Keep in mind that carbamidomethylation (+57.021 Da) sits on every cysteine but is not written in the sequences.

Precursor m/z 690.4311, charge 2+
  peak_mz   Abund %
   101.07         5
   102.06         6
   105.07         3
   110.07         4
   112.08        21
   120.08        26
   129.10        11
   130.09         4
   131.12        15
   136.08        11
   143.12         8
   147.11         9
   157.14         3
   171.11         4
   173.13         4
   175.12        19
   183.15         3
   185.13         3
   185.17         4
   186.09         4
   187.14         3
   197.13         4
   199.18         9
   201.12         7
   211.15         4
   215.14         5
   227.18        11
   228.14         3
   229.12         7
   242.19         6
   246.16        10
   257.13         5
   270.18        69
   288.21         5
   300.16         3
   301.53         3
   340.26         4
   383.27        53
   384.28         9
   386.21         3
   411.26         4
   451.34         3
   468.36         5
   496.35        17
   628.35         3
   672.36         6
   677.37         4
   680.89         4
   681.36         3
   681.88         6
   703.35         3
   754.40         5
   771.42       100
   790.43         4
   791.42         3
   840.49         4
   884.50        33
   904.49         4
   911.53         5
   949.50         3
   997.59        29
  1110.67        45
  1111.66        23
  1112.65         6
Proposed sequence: LK[Formyl]LLLPWLEAR
ID confidence: likely
Close rivals: [Formyl]-LKLLLPWLEAR, unlikely
From protein: Clathrin heavy chain 1 (CLTC, Q00610); Position in protein: 855-865; Species: Homo sapiens
Annotation (first sequence): imm(E) (102.06), y1 (175.12), internal LP-CO (183.15), internal LL-CO (199.18), internal LP (211.15), internal LL (227.18), a2 (242.19), y2 (246.16), b2 (270.18), b3 (383.27), y6(2+) (386.21), a4 (468.36), b4 (496.35), y6-NH3 (754.40), y6 (771.42), y7 (884.50), y8 (997.59), y9 (1110.67)

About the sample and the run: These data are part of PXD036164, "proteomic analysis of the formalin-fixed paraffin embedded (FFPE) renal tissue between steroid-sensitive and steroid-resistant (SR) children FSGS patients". The origin of the sample is Homo sapiens. The sample: material: kidney biopsy, formalin-fixed paraffin-embedded; clinical group: focal segmental glomerulosclerosis (children). The digest was prepared with trypsin. Spectra were recorded on Q Exactive HF using HCD fragmentation.